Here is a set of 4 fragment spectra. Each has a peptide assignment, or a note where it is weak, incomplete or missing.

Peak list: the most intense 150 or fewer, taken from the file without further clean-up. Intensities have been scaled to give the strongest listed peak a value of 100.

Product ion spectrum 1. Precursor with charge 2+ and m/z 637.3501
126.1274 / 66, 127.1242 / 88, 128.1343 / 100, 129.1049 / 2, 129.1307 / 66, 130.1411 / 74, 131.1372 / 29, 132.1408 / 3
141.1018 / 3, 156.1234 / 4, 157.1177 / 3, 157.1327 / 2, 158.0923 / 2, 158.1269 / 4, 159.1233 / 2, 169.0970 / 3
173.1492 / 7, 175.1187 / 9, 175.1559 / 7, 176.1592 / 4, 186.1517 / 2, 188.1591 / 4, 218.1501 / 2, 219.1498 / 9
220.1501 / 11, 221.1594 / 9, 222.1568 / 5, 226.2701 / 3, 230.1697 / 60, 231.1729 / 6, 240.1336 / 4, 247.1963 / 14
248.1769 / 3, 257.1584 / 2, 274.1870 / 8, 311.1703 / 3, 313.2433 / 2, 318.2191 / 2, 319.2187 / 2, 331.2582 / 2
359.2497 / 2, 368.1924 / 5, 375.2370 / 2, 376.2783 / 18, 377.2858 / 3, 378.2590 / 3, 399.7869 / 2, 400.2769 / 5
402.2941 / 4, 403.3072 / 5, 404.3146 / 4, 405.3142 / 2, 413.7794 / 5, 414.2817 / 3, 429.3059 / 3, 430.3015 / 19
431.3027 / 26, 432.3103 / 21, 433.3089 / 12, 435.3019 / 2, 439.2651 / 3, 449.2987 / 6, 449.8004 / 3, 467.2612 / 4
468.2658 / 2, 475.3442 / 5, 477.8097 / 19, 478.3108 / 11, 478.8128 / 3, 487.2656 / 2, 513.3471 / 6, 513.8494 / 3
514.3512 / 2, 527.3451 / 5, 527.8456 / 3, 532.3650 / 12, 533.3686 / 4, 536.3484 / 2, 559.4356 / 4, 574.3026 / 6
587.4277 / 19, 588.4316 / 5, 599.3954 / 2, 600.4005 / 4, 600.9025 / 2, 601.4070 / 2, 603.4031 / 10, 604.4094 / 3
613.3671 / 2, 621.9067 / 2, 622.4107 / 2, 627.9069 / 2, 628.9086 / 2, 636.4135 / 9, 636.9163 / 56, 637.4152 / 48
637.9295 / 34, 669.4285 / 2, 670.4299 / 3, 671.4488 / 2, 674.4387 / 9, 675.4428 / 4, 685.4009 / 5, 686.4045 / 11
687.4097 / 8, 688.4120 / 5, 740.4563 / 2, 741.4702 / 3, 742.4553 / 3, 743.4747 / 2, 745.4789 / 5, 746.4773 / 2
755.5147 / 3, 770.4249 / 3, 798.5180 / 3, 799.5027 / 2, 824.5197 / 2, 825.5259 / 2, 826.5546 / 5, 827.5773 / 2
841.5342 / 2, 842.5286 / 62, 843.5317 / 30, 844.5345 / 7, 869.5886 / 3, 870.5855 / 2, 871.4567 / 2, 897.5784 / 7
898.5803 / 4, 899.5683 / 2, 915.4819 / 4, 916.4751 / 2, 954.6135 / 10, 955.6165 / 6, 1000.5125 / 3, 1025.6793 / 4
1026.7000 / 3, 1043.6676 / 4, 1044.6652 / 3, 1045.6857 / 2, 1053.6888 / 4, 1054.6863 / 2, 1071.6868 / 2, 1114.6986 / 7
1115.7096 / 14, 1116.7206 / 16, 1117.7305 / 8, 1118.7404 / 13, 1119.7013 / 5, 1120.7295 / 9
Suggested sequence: (tmt)-EGASPVTEVR (0.90)
Precursor mass error: -1.6 ppm
Bond coverage: 6 of 9
Interpreted peaks:
reporter 126.1274
reporter 127.1242
reporter 128.1343
reporter 129.1307
reporter 130.1411
reporter 131.1372
reporter isotope 132.1408
y1-NH3 158.0923
y1 175.1187
cleaved tag 230.1697
cleaved tag isotope 231.1729
y2-NH3 257.1584
y2 274.1870
b3 487.2656
b4 574.3026
b6 770.4249
y9 915.4819
b8 1000.5125

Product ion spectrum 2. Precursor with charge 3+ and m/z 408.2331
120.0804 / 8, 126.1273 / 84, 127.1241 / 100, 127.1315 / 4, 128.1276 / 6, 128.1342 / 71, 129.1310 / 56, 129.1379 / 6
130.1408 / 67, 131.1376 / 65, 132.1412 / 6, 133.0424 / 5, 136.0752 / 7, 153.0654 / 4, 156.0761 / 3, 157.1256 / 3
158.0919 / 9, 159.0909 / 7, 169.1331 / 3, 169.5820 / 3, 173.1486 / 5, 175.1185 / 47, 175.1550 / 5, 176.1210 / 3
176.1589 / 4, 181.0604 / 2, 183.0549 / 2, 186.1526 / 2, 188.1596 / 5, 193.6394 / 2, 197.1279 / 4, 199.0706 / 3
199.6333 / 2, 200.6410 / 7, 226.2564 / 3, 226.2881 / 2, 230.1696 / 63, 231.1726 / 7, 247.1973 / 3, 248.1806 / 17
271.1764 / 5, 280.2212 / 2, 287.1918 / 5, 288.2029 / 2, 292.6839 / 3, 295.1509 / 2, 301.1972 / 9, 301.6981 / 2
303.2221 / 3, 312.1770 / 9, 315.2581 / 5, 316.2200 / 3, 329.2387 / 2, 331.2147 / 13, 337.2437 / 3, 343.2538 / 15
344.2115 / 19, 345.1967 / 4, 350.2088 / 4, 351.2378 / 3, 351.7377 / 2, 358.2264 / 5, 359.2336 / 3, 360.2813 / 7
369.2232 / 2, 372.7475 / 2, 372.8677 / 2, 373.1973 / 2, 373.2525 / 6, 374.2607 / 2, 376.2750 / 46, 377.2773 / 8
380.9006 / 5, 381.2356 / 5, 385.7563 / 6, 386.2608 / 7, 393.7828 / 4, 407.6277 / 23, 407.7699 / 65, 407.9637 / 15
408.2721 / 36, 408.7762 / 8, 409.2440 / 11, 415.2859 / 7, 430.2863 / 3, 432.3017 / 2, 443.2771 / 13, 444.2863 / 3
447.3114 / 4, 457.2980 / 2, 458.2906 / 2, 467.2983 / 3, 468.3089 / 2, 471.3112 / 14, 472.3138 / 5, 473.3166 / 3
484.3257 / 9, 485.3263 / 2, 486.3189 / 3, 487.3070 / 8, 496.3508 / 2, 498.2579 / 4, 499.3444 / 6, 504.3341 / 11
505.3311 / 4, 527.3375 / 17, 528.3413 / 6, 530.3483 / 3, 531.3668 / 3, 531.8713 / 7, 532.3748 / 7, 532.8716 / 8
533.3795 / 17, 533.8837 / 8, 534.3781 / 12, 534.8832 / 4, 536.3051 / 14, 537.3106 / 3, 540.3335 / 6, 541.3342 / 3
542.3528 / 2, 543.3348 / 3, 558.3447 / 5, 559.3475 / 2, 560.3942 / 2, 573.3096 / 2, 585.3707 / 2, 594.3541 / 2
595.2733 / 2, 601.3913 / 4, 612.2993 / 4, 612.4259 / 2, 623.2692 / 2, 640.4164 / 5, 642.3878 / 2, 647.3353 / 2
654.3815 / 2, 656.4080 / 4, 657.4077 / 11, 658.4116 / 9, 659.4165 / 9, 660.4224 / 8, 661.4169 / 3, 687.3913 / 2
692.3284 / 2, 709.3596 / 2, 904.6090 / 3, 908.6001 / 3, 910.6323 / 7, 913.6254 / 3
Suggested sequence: (tmt)-VAAESC(cam)K(tmt) (0.80) or (tmt)-VAASEC(cam)K(tmt) (0.10)
These differ by one swap of neighbours.
Interpreted peaks under the best match:
reporter 126.1273
reporter 127.1241
reporter 127.1315
reporter 128.1276
reporter 128.1342
reporter 129.1310
reporter 129.1379
reporter 130.1408
reporter 131.1376
reporter isotope 132.1412
immonium C(cam) 133.0424
cleaved tag 230.1696
cleaved tag isotope 231.1726
b1 329.2387
y1 376.2750
y1 isotope 377.2773
b3 471.3112
b3 isotope 472.3138
b3 2nd isotope 473.3166
y2 536.3051
y2 isotope 537.3106
b5 687.3913

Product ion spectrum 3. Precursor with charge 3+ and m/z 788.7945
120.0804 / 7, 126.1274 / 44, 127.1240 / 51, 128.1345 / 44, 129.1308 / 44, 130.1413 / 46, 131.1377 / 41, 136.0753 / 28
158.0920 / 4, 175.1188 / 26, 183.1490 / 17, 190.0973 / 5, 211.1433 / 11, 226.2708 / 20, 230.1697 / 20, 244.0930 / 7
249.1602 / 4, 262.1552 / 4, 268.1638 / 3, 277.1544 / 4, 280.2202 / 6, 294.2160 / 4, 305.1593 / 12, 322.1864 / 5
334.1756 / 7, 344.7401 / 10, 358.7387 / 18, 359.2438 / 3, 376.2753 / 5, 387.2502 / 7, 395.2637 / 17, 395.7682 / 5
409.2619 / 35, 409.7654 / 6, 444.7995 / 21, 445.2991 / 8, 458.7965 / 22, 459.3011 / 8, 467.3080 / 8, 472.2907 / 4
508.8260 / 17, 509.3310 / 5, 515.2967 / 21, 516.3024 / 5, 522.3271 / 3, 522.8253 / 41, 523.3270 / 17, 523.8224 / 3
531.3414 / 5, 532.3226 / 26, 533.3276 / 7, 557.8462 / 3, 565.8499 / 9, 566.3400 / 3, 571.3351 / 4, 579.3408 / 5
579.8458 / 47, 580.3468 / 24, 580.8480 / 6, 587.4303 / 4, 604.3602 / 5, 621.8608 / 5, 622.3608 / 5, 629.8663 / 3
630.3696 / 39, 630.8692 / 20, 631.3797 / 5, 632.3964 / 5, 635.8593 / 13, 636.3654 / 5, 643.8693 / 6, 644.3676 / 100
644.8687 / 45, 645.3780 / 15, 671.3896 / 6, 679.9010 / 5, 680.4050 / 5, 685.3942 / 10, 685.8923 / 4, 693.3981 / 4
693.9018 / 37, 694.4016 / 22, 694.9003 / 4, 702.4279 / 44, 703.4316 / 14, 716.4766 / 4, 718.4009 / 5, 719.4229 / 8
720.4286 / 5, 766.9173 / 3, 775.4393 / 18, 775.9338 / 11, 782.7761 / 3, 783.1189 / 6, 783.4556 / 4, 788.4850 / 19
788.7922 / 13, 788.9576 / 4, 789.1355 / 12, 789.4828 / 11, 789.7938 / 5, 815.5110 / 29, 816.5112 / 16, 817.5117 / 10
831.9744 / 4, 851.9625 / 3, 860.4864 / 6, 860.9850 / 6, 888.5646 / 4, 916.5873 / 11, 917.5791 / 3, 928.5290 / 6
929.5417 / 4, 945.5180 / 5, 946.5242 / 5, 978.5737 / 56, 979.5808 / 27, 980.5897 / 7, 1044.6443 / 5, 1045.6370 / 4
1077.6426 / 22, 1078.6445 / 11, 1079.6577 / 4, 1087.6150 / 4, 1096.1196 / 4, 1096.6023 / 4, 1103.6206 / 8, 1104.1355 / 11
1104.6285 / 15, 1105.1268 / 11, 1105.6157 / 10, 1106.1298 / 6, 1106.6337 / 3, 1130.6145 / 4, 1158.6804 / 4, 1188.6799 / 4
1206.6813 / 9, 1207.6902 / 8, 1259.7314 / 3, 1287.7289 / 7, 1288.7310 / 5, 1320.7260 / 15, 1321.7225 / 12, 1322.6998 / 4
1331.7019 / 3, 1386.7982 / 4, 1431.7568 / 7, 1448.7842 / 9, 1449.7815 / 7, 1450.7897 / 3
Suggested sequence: (tmt)-K(tmt)ETVQNEVYLGLPIFR (0.99)
Precursor mass error: -0.1 ppm
Bond coverage: 14 of 15
Interpreted peaks:
immonium F 120.0804
reporter 126.1274
reporter 127.1240
reporter 128.1345
reporter 129.1308
reporter 130.1413
reporter 131.1377
immonium Y 136.0753
y1-NH3 158.0920
y1 175.1188
int LP-CO 183.1490
int LP 211.1433
cleaved tag 230.1697
int NE 244.0930
int YL-CO 249.1602
int GLP 268.1638
int YL 277.1544
b1++ 294.2160
y2-NH3 305.1593
y2 322.1864
int YLG 334.1756
b2++ 358.7387
b2++ isotope 359.2438
b3++ 409.2619
b3++ isotope 409.7654
b4++ 458.7965
b4++ isotope 459.3011
y4-NH3 515.2967
y4-NH3 isotope 516.3024
b5++ 522.8253
b5++ isotope 523.3270
y4 532.3226
y4 isotope 533.3276
b6-NH3++ 571.3351
b6++ 579.8458
b6++ isotope 580.3468
b6++ 2nd isotope 580.8480
b1 587.4303
b7-NH3++ 635.8593
b7-NH3++ isotope 636.3654
b7++ 644.3676
b7++ isotope 644.8687
b8++ 693.9018
b8++ isotope 694.4016
b8++ 2nd isotope 694.9003
y6 702.4279
y6 isotope 703.4316
b9-NH3++ 766.9173
b9++ 775.4393
p-NH3+++ 783.1189
p-NH3+++ isotope 783.4556
p+++ 788.7922
y7 815.5110
y7 isotope 816.5112
y7 2nd isotope 817.5117
b10++ 831.9744
b11++ 860.4864
b11++ isotope 860.9850
b4 916.5873
y8 978.5737
y8 isotope 979.5808
y8 2nd isotope 980.5897
b5 1044.6443
y9 1077.6426
y9 isotope 1078.6445
b6 1158.6804
y10-H2O 1188.6799
y10 1206.6813
y10 isotope 1207.6902
a7 1259.7314
b7 1287.7289
b7 isotope 1288.7310
y11 1320.7260
y11 isotope 1321.7225
b8 1386.7982
y12-NH3 1431.7568
y12 1448.7842
y12 isotope 1449.7815
y12 2nd isotope 1450.7897

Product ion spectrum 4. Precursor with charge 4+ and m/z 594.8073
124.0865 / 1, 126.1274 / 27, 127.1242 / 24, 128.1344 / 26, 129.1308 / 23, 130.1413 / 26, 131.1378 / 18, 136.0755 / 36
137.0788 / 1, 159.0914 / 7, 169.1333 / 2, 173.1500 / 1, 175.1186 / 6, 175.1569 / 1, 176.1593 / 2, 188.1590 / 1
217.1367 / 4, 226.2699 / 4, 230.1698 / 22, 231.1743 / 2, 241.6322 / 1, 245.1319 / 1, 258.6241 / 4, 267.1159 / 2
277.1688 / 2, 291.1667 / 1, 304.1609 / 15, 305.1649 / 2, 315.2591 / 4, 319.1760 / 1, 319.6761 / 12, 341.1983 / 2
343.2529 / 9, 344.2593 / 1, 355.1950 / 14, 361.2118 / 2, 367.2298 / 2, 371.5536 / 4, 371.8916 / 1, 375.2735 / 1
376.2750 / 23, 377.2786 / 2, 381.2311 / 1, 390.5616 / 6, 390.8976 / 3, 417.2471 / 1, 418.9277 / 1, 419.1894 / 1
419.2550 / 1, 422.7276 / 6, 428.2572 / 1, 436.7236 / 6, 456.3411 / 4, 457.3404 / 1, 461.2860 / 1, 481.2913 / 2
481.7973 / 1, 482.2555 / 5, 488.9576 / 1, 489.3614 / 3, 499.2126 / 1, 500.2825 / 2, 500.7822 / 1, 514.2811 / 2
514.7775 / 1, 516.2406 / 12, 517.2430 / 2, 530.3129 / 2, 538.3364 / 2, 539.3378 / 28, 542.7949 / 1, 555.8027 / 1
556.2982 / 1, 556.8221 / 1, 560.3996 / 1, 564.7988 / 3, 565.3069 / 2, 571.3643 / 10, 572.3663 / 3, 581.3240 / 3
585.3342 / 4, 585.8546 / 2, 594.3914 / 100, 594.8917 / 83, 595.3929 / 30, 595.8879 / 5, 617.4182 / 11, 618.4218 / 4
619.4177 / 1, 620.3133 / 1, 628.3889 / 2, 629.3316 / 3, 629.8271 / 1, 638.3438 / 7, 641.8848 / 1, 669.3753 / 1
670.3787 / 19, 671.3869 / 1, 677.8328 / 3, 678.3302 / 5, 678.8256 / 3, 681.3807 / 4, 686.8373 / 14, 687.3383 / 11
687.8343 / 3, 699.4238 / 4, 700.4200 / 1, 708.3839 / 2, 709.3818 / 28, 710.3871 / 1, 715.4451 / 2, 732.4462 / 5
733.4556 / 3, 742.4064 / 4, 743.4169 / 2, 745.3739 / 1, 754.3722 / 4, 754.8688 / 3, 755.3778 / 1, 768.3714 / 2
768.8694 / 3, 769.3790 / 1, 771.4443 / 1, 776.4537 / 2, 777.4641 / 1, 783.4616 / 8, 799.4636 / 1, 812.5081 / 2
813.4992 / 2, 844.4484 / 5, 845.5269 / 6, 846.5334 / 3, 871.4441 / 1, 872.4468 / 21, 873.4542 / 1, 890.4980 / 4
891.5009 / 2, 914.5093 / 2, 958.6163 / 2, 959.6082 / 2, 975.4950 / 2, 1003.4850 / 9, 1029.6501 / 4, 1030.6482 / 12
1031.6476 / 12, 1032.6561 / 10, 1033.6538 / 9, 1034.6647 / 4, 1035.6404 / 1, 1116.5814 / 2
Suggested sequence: (tmt)-TQAVFNHTEDYVLLPDER (0.99)
Precursor mass error: +1.7 ppm
Bond coverage: 13 of 17
Interpreted peaks:
reporter 126.1274
reporter 127.1242
reporter 128.1344
reporter 129.1308
reporter 130.1413
reporter 131.1378
immonium Y 136.0755
immonium Y isotope 137.0788
y1 175.1186
cleaved tag 230.1698
cleaved tag isotope 231.1743
y4++ 258.6241
y2 304.1609
y2 isotope 305.1649
y3 419.1894
y4-NH3 499.2126
b7++ 514.2811
y4 516.2406
y4 isotope 517.2430
b3 530.3129
b8-H2O++ 555.8027
b8-NH3++ 556.2982
b8++ 564.7988
b9-H2O++ 620.3133
y5 629.3316
b10-H2O++ 677.8328
b10-NH3++ 678.3302
b10-NH3++ isotope 678.8256
b10++ 686.8373
b10++ isotope 687.3383
b10++ 2nd isotope 687.8343
y6 742.4064
b11++ 768.3714
b11++ isotope 768.8694
b5 776.4537
b5 isotope 777.4641
b6 890.4980
b6 isotope 891.5009

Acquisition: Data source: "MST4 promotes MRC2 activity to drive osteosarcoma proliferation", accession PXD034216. Origin (species): Homo sapiens. The sample: strain: SaOS-2; material: osteosarcoma cells; tmt mix: MST4 overexpression and empty vector control, three replicates each. The protein sample was treated with trypsin for digestion. Fragmentation by HCD; spectra measured on Orbitrap Fusion.